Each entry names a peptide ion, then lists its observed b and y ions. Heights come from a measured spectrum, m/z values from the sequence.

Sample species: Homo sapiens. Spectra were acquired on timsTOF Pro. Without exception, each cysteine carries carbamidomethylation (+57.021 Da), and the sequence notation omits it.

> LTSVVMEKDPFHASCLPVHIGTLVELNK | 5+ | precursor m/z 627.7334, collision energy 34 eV
[215.139:5713] <b(2)>
[261.156:5000] <y(2)>
[374.240:8569] <y(3)>
[503.282:4285] <y(4)>
[562.327:8569] <y(10)++>
[624.321:4106] <b(11)++>
[631.348:1786] <b(6)>
[716.930:5356] <y(13)++>
[728.369:6787] <b(13)++>
[816.483:3928] <y(7)>
[851.900:3928] <b(15)++>
[873.504:3572] <y(8)>
[944.509:5537] <y(17)++>
[986.588:5713] <y(9)>
[1003.513:4465] <b(9)>
[1018.043:2678] <y(18)++>
[1075.032:10000] <b(19)++>
[1124.083:5181] <y(20)++>

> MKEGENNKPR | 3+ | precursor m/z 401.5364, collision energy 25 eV
[257.658:6235] <y(4)++>
[272.172:10000] <y(2)>
[389.185:1559] <b(3)>
[400.267:2856] <y(3)>
[407.712:8960] <y(7)++>
[446.207:6885] <b(4)>
[472.233:4285] <y(8)++>
[514.310:8960] <y(4)>
[536.281:3896] <y(9)++>
[628.353:4546] <y(5)>
[814.417:8052] <y(7)>
[931.430:3635] <b(8)>
[943.459:1299] <y(8)>

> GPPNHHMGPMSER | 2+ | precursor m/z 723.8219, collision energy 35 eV
[391.194:4805] <y(3)>
[503.236:2856] <b(5)>
[619.287:4417] <y(5)>
[640.295:10000] <b(6)>
[676.308:8960] <y(6)>
[771.336:5972] <b(7)>
[807.349:5322] <y(7)>
[828.357:2986] <b(8)>
[944.408:5972] <y(8)>
[1292.562:2986] <y(11)>

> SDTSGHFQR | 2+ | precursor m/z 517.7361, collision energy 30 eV
[303.178:1938] <y(2)>
[304.114:3799] <b(3)>
[448.167:3953] <b(5)>
[450.246:10000] <y(3)>
[585.226:4109] <b(6)>
[587.305:1008] <y(4)>
[644.326:6045] <y(5)>
[731.358:8994] <y(6)>
[732.295:2869] <b(7)>
[832.406:8296] <y(7)>
[860.353:930] <b(8)>
[947.433:1938] <y(8)>

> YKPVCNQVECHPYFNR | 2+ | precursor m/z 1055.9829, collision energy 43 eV
[292.166:10000] <b(2)>
[389.218:1549] <b(3)>
[436.230:3098] <y(3)>
[599.294:5776] <y(4)>
[648.317:3381] <b(5)>
[696.346:9858] <y(5)>
[762.360:2957] <b(6)>
[993.436:3521] <y(7)>
[1122.479:1549] <y(8)>
[1221.547:4929] <y(9)>
[1278.561:3381] <b(10)>
[1415.620:3521] <b(11)>

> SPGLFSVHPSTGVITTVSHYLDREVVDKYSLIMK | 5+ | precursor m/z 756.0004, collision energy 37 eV
[242.114:5474] <b(3)>
[278.153:10000] <y(2)>
[355.198:8018] <b(4)>
[391.237:3584] <y(3)>
[413.216:4812] <b(8)++>
[441.760:7075] <y(7)++>
[502.266:5474] <b(5)>
[504.321:5757] <y(4)>
[505.259:7734] <b(10)++>
[589.298:3491] <b(6)>
[591.353:3301] <y(5)>
[633.828:5190] <b(13)++>
[688.366:2075] <b(7)>
[740.893:3301] <b(15)++>
[740.913:6416] <y(12)++>
[754.417:4622] <y(6)>
[798.427:4341] <y(13)++>
[825.425:6133] <b(8)>
[854.969:5659] <y(14)++>
[882.512:1981] <y(7)>
[884.467:7451] <b(18)++>
[936.500:5000] <y(15)++>
[997.539:2925] <y(8)>
[1005.030:4150] <y(16)++>
[1048.546:3020] <y(17)++>
[1091.071:2830] <b(21)++>
[1098.080:2737] <y(18)++>
[1148.584:944] <b(22)++>
[1148.604:3396] <y(19)++>
[1195.676:3020] <y(10)>
[1199.128:2075] <y(20)++>
[1255.670:4341] <y(21)++>
[1266.648:4434] <b(13)>
[1324.718:1321] <y(11)>
[1340.690:3584] <b(25)++>
[1476.281:3679] <y(26)++>

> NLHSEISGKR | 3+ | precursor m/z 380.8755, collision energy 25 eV
[303.214:573] <y(2)>
[345.201:552] <y(6)++>
[360.235:2803] <y(3)>
[365.193:1709] <b(3)>
[388.717:754] <y(7)++>
[447.267:10000] <y(4)>
[452.225:923] <b(4)>
[457.246:1232] <y(8)++>
[483.754:531] <b(9)++>
[513.788:414] <y(9)++>
[560.352:2123] <y(5)>
[581.268:1136] <b(5)>
[689.394:1327] <y(6)>
[694.352:552] <b(6)>
[776.426:1104] <y(7)>
[913.485:265] <y(8)>

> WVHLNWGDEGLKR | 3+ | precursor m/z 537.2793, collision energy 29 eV
[301.685:6606] <y(5)++>
[303.214:8350] <y(2)>
[359.198:3945] <y(6)++>
[387.709:5137] <y(7)++>
[416.298:10000] <y(3)>
[423.214:2385] <b(3)>
[447.224:5688] <b(7)++>
[473.319:8530] <y(4)>
[480.749:6787] <y(8)++>
[536.298:3762] <b(4)>
[537.770:4221] <y(9)++>
[594.312:6880] <y(10)++>
[602.362:7158] <y(5)>
[650.341:6240] <b(5)>
[654.312:2385] <b(11)++>
[662.841:3853] <y(11)++>
[717.389:6973] <y(6)>
[774.410:8442] <y(7)>
[836.420:6055] <b(6)>
[893.442:917] <b(7)>
[960.490:2202] <y(8)>
[1008.469:3486] <b(8)>
[1074.533:5322] <y(9)>

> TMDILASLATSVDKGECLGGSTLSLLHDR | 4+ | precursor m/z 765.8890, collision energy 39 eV
[233.095:5640] <b(2)>
[270.648:3269] <y(4)++>
[290.146:1603] <y(2)>
[348.122:10000] <b(3)>
[370.706:3206] <y(6)++>
[427.205:6089] <y(3)>
[427.248:6348] <y(7)++>
[461.206:6987] <b(4)>
[477.772:3589] <y(8)++>
[521.288:5703] <y(9)++>
[540.289:9678] <y(4)>
[549.799:2949] <y(10)++>
[574.291:1475] <b(5)>
[578.309:5703] <y(11)++>
[634.852:705] <y(12)++>
[645.328:1410] <b(6)>
[653.373:5190] <y(5)>
[732.360:2820] <b(7)>
[740.405:4102] <y(6)>
[752.390:3076] <b(15)++>
[779.388:5449] <y(14)++>
[807.899:6729] <y(15)++>
[853.489:3398] <y(7)>
[871.946:4038] <y(16)++>
[916.481:641] <b(9)>
[929.460:3142] <y(17)++>
[954.537:3525] <y(8)>
[978.994:641] <y(18)++>
[1022.510:2051] <y(19)++>
[1041.569:1410] <y(9)>
[1073.034:2244] <y(20)++>
[1098.590:2307] <y(10)>
[1108.552:5703] <y(21)++>
[1155.612:3975] <y(11)>
[1165.094:3206] <y(22)++>
[1208.610:5259] <y(23)++>
[1244.129:2693] <y(24)++>
[1300.671:705] <y(25)++>
[1614.790:641] <y(15)>

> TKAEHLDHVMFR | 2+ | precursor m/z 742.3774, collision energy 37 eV
[322.187:10000] <y(2)>
[430.230:9019] <b(4)>
[453.228:4263] <y(3)>
[552.296:7212] <y(4)>
[680.373:4917] <b(6)>
[689.355:6558] <y(5)>
[795.400:1639] <b(7)>
[804.382:3936] <y(6)>
[917.466:7378] <y(7)>
[1054.525:3770] <y(8)>

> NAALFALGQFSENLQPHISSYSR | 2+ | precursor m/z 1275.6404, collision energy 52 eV
[425.214:7998] <y(3)>
[512.246:8726] <y(4)>
[517.277:5093] <b(5)>
[588.314:6548] <b(6)>
[599.278:10000] <y(5)>
[701.398:1818] <b(7)>
[946.474:4182] <y(8)>
[1120.579:1818] <b(11)>
[1301.660:4182] <y(11)>
[1363.664:2363] <b(13)>
[1430.702:1818] <y(12)>

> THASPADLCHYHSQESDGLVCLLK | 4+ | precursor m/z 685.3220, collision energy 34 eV
[239.114:5542] <b(2)>
[260.197:4458] <y(2)>
[310.151:3374] <b(3)>
[373.281:5664] <y(3)>
[397.183:8071] <b(4)>
[397.196:8193] <b(8)++>
[401.746:7349] <y(7)++>
[494.236:1326] <b(5)>
[533.312:6025] <y(4)>
[565.273:2410] <b(6)>
[567.297:6987] <y(10)++>
[627.272:4097] <b(11)++>
[632.380:9277] <y(5)>
[680.300:2891] <b(7)>
[695.802:10000] <b(12)++>
[739.318:6987] <b(13)++>
[745.464:3735] <y(6)>
[793.384:2891] <b(8)>
[802.486:4700] <y(7)>
[803.347:1205] <b(14)++>
[824.904:8193] <y(14)++>
[867.868:4097] <b(15)++>
[893.433:5059] <y(15)++>
[917.512:6748] <y(8)>
[953.415:1205] <b(9)>
[973.448:6626] <y(16)++>
[997.408:2410] <b(18)++>
[1004.544:3252] <y(9)>
[1029.990:4097] <y(17)++>
[1053.950:2651] <b(19)++>
[1087.504:2891] <y(18)++>
[1090.474:4458] <b(10)>
[1171.549:6143] <y(20)++>
[1253.537:5059] <b(11)>

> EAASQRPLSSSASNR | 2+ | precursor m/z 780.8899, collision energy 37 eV
[621.295:8711] <y(6)>
[643.316:10000] <b(6)>
[708.327:7417] <y(7)>
[918.464:6450] <y(9)>
[1114.549:8711] <b(11)>
[1185.586:3225] <b(12)>

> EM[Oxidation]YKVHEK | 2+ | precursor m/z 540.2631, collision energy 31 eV
[276.155:8047] <y(2)>
[413.214:4634] <y(3)>
[512.283:10000] <y(4)>
[568.244:1788] <b(4)>
[667.312:2603] <b(5)>
[804.371:6504] <b(6)>
[950.476:3901] <y(7)>